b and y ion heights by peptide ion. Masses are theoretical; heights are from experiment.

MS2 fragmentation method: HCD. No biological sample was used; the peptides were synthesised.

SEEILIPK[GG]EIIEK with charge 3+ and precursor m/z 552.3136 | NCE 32
147.113 9 y(1)
217.082 26 b(2)
276.155 6 y(2)
346.124 26 b(3)
389.239 5 y(3)
459.209 30 b(4)
485.782 100 y(7)++
502.324 3 y(4)
542.324 11 y(8)++
572.293 14 b(5)
631.366 9 y(5)
685.377 2 b(6)
873.504 6 y(6)
970.557 71 y(7)
1083.641 9 y(8)
1196.725 4 y(9)

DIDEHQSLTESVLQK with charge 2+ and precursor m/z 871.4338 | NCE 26
147.113 38 y(1)
229.118 12 b(2)
275.171 62 y(2)
344.145 13 b(3)
388.255 80 y(3)
473.188 6 b(4)
487.324 16 y(4)
574.356 40 y(5)
584.759 6 b(10)++
610.247 85 b(5)
628.276 20 b(11)++
635.344 96 y(11)++
677.810 6 b(12)++
699.865 80 y(12)++
703.398 28 y(6)
734.352 9 b(13)++
738.305 84 b(6)
757.378 78 y(13)++
798.381 4 b(14)++
804.446 49 y(7)
813.920 49 y(14)++
825.337 30 b(7)
917.530 30 y(8)
938.421 38 b(8)
1004.562 100 y(9)
1039.469 18 b(9)
1132.621 82 y(10)
1168.512 33 b(10)
1255.544 25 b(11)
1269.680 32 y(11)
1354.612 31 b(12)
1467.696 53 b(13)
1513.749 6 y(13)
1595.755 24 b(14)

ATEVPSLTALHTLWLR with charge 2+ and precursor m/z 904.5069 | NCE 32
173.092 12 b(2)
175.119 5 y(1)
288.203 3 y(2)
302.135 39 b(3)
401.203 7 b(4)
474.282 6 y(3)
555.825 3 y(9)++
587.366 4 y(4)
612.367 3 y(10)++
655.883 3 y(11)++
688.414 9 y(5)
704.409 42 y(12)++
753.943 5 y(13)++
825.473 19 y(6)
938.557 10 y(7)
1009.594 13 y(8)
1110.642 20 y(9)
1120.600 2 b(11)
1223.726 5 y(10)
1310.758 10 y(11)
1407.811 100 y(12)
1506.879 1 y(13)

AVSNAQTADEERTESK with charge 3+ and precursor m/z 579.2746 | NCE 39
147.113 24 y(1)
171.113 72 b(2)
234.145 45 y(2)
258.145 9 b(3)
363.187 7 y(3)
375.193 4 y(6)++
439.714 4 y(7)++
443.225 6 b(5)
464.235 13 y(4)
497.228 9 y(8)++
532.746 18 y(9)++
583.270 22 y(10)++
620.336 18 y(5)
647.299 9 y(11)++
682.818 11 y(12)++
739.840 5 y(13)++
749.379 36 y(6)
783.356 9 y(14)++
878.421 55 y(7)
993.448 75 y(8)
1064.485 77 y(9)
1165.533 100 y(10)
1293.592 14 y(11)
1364.629 12 y(12)

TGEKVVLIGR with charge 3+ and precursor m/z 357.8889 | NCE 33
159.076 20 b(2)
173.116 1 y(3)++
175.119 62 y(1)
232.140 51 y(2)
258.145 5 b(5)++
288.119 9 b(3)
345.224 100 y(3)
416.214 13 b(4)
458.309 58 y(4)
515.282 33 b(5)
557.377 37 y(5)
614.351 16 b(6)
656.445 23 y(6)
727.435 3 b(7)
784.540 2 y(7)

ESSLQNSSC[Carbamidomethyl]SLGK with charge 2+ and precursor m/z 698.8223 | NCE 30
147.113 6 y(1)
204.134 38 y(2)
217.082 8 b(2)
304.114 18 b(3)
317.218 12 y(3)
404.250 15 y(4)
417.198 4 b(4)
490.727 8 y(9)++
545.257 4 b(5)
547.269 6 y(10)++
564.281 14 y(5)
590.785 2 y(11)++
651.313 28 y(6)
659.299 2 b(6)
738.345 45 y(7)
746.332 1 b(7)
852.388 100 y(8)
980.447 60 y(9)
1093.531 14 y(10)
1180.563 14 y(11)

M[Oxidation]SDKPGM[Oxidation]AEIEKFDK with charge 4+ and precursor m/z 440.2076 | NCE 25
147.113 18 y(1)
235.075 5 b(2)
269.155 5 y(4)++
390.219 18 y(6)++
409.208 18 y(3)
427.545 18 y(11)+++
454.740 9 y(7)++
470.243 27 y(12)+++
490.197 5 b(9)++
490.258 50 y(8)++
508.585 45 y(13)+++
537.303 9 y(4)
537.596 100 y(14)+++
563.776 9 y(9)++
640.813 73 y(11)++
666.346 14 y(5)
779.430 9 y(6)

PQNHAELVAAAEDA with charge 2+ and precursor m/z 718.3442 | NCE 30
205.082 35 y(2)
226.119 3 b(2)
334.124 14 y(3)
340.162 3 b(3)
395.696 28 b(7)++
405.162 10 y(4)
445.230 39 b(8)++
476.199 7 y(5)
477.220 10 b(4)
480.749 100 b(9)++
516.267 61 b(10)++
547.236 7 y(6)
548.258 11 b(5)
551.786 14 b(11)++
673.820 8 b(13)++
677.300 21 b(6)
790.384 33 b(7)
889.453 42 b(8)
960.490 32 b(9)
1031.527 28 b(10)
1102.564 18 b(11)
1231.607 6 b(12)

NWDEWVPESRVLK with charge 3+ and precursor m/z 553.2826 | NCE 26
147.113 6 y(1)
260.197 2 y(2)
301.130 16 b(2)
414.751 45 y(7)++
416.156 4 b(3)
464.285 13 y(8)++
545.199 3 b(4)
557.324 14 y(9)++
602.398 3 y(5)
621.846 19 y(10)++
679.359 100 y(11)++
731.278 6 b(5)
731.441 1 y(6)
772.399 15 y(12)++
828.494 50 y(7)
830.347 2 b(6)
927.562 3 y(8)

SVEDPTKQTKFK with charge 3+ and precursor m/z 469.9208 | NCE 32
147.113 13 y(1)
187.108 22 b(2)
294.181 20 y(2)
316.150 1 b(3)
390.242 3 y(6)++
422.276 4 y(3)
440.766 6 y(7)++
489.293 100 y(8)++
523.324 8 y(4)
546.806 17 y(9)++
611.327 42 y(10)++
651.382 12 y(5)
660.862 7 y(11)++
779.477 13 y(6)
880.525 11 y(7)
977.578 13 y(8)

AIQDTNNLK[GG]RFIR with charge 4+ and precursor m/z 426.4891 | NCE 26
175.119 12 y(1)
185.128 63 b(2)
288.203 9 y(2)
296.190 33 y(4)++
313.187 8 b(3)
316.203 5 y(6)+++
392.232 7 y(8)+++
417.259 66 y(5)++
425.914 23 y(9)+++
428.214 6 b(4)
435.271 10 y(3)
464.257 19 y(10)+++
473.801 59 y(6)++
506.943 55 y(11)+++
530.822 100 y(7)++
544.637 9 y(12)+++
587.844 90 y(8)++
638.368 72 y(9)++
695.881 94 y(10)++
759.910 29 y(11)++

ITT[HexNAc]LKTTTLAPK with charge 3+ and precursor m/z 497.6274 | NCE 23
147.113 4 y(1)
215.139 61 b(2)
244.166 75 y(2)
315.203 19 y(3)
428.287 5 y(4)
430.266 21 y(8)++
529.334 7 y(5)
630.382 7 y(6)
638.872 100 y(10)++
689.395 55 y(11)++
731.430 37 y(7)
859.525 20 y(8)
972.609 8 y(9)

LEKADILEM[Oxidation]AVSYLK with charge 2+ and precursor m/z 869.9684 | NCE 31
147.113 50 y(1)
243.134 41 b(2)
260.197 53 y(2)
371.229 19 b(3)
423.260 33 y(3)
442.266 78 b(4)
510.292 100 y(4)
530.273 9 b(9)++
535.284 2 y(9)++
557.293 81 b(5)
565.792 7 b(10)++
609.361 28 y(5)
658.842 3 b(12)++
670.377 62 b(6)
680.398 29 y(6)
748.905 88 y(13)++
783.461 26 b(7)
813.426 17 y(14)++
827.433 26 y(7)
912.504 14 b(8)
956.476 53 y(8)
1059.539 5 b(9)
1069.560 69 y(9)
1130.576 9 b(10)
1182.644 28 y(10)
1229.645 9 b(11)
1297.671 47 y(11)
1316.677 5 b(12)
1368.708 45 y(12)
1479.740 5 b(13)
1496.803 10 y(13)
1592.824 3 b(14)

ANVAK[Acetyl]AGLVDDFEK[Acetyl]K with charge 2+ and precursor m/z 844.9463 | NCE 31
147.113 8 y(1)
186.087 100 b(2)
285.156 86 b(3)
317.218 57 y(2)
356.193 44 b(4)
446.261 20 y(3)
526.298 31 b(5)
593.329 36 y(4)
597.336 16 b(6)
654.357 6 b(7)
667.354 5 y(11)++
708.356 32 y(5)
767.441 6 b(8)
823.383 43 y(6)
866.509 2 b(9)
922.452 40 y(7)
1035.536 17 y(8)
1092.557 93 y(9)
1163.594 97 y(10)
1333.700 30 y(11)
1404.737 23 y(12)
1503.805 2 y(13)